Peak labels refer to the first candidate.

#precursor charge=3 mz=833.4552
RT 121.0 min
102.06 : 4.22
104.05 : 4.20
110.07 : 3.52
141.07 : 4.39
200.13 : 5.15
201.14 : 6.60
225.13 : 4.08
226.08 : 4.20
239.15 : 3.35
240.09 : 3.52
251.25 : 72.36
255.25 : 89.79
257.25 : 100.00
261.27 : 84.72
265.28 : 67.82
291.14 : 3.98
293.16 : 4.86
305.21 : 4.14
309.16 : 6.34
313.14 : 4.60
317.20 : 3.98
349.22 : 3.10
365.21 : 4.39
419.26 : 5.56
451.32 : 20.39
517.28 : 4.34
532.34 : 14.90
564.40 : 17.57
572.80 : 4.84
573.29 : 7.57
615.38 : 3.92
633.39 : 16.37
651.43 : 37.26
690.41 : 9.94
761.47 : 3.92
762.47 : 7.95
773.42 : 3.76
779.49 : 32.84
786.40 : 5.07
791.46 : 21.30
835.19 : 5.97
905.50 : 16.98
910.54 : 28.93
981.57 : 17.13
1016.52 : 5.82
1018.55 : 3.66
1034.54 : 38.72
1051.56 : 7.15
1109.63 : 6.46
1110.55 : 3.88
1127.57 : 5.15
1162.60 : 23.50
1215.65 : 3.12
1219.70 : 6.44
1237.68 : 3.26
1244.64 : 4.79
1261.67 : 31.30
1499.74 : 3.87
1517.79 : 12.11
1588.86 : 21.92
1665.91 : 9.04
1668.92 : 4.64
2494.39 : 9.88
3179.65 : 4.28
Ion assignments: 1034.54 -> b7, 651.43 -> y3, 779.49 -> y4, 1261.67 -> b9, 910.54 -> y5, 1162.60 -> b8, 791.46 -> b5, 451.32 -> y1, 564.40 -> y2, 981.57 -> y6, 905.50 -> b6, 633.39 -> b3, 532.34 -> b2, 1517.79 -> b11, 690.41 -> b4, 762.47 -> y4-NH3, 1109.63 -> y7, 1016.52 -> b7-H2O, 419.26 -> b1, 1244.64 -> b9-NH3, 104.05 -> immonium M, 305.21 -> tag ion, 615.38 -> b3-H2O, 1237.68 -> y8
Suggested sequence: [TMTpro]-NITGTNEQVQQAMQSLK[TMTpro]
Confidence: almost certain
PTMs: a TMTpro tag on the N-terminus and a TMTpro tag on K17 | Formula: C93[13C]14H182N26[15N]4O35S | Precursor error: -0.7 ppm | Matched intensity: 39% | Bonds covered: 16 of 16 | Measured neutral mass: 2497.344 Da

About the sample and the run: Derived from Cricetulus griseus. The sample: run type: fraction series; strain: CHO-K1 GS; material: cells; extract: tryptic peptides, high pH reversed-phase fraction; fraction: fraction 3. Digestion of the proteins employed trypsin. Acquisition was done on timsTOF Pro.